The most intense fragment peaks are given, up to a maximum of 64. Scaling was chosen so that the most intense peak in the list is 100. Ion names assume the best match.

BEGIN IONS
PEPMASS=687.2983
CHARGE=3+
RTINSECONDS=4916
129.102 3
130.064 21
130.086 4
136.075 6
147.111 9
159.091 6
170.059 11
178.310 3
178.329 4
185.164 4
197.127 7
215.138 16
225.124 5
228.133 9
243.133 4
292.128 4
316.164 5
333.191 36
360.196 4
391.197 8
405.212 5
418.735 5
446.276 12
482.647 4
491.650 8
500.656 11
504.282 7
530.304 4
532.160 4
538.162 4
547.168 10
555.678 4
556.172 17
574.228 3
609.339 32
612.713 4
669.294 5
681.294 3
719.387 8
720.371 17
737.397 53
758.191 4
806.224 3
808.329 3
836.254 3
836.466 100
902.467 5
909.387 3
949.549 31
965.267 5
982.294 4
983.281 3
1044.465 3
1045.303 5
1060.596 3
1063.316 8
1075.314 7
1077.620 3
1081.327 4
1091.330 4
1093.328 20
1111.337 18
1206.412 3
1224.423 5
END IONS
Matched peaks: y1-H2O = 129.10 | y1-NH3 = 130.09 | immonium Y = 136.08 | y1 = 147.11 | immonium W = 159.09 | a2 = 215.14 | b2-H2O = 225.12 | int. VQ = 228.13 | b2 = 243.13 | int. QY = 292.13 | y2-NH3 = 316.16 | y2 = 333.19 | int. VQY = 391.20 | int. QYI = 405.21 | y6++ = 418.74 | y3 = 446.28 | int. IVQY = 504.28 | y4 = 609.34 | p-H2O+++ = 681.29 | y5-NH3 = 720.37 | y5 = 737.40 | y6 = 836.47 | y15++ = 909.39 | y7 = 949.55 | b9-H2O = 965.27 | b9 = 983.28 | b10-H2O = 1093.33 | b10 = 1111.34 | b11-H2O = 1206.41 | b11 = 1224.42
Candidates, best first:
- ELGDSPSDEQIVQYIWK with an iron(III) ion in place of three protons (+52.911 Da); the site is not settled (highly likely, 90%)
Precursor neutral mass: 2058.873 Da

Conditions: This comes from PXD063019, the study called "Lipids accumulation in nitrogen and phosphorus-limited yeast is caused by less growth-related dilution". Organisms in this study: Yarrowia lipolytica and Rhodotorula toruloides. Recorded for this sample: strain: IFO0880; material: cells; method: label-free data-dependent acquisition, Orbitrap Fusion Lumos. The proteins had been digested by trypsin. Precursor fragmentation: HCD.